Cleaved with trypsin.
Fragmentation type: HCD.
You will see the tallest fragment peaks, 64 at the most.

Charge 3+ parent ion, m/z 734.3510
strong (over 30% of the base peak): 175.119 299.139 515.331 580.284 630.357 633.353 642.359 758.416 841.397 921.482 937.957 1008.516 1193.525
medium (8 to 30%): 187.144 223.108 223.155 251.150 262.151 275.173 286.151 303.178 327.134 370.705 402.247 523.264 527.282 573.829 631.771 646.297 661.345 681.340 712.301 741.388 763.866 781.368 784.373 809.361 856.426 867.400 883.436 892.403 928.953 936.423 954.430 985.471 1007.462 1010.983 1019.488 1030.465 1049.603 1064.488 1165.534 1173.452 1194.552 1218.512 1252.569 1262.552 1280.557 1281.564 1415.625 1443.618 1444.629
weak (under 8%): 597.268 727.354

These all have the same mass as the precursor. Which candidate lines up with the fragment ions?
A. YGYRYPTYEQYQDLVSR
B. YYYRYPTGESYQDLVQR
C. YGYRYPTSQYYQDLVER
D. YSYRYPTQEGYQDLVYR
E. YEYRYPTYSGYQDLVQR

Answer: B, YYYRYPTGESYQDLVQR. For the b and y ions, the match counts are 7 for A, 20 for B, 2 for C, 2 for D and 10 for E.

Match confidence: high
Peak assignments: 175.119 [y1]; 286.151 [y2-NH3]; 299.139 [a2]; 303.178 [y2]; 327.134 [b2]; 370.705 [y6-H2O++]; 402.247 [y3]; 515.331 [y4]; 580.284 [int YRYP]; 597.268 [b9++]; 630.357 [y5]; 646.297 [b4]; 741.388 [y6-NH3]; 758.416 [y6]; 781.368 [a5]; 809.361 [b5]; 856.426 [y14++]; 921.482 [y7]; 928.953 [y15-H2O++]; 937.957 [y15++]; 1007.462 [b7]; 1008.516 [y8]; 1010.983 [y16-NH3++]; 1019.488 [y16++]; 1064.488 [b8]; 1165.534 [a9]; 1193.525 [b9]; 1252.569 [a10]; 1262.552 [b10-H2O]; 1280.557 [b10]; 1281.564 [b10 13C]; 1415.625 [a11]; 1443.618 [b11]; 1444.629 [b11 13C]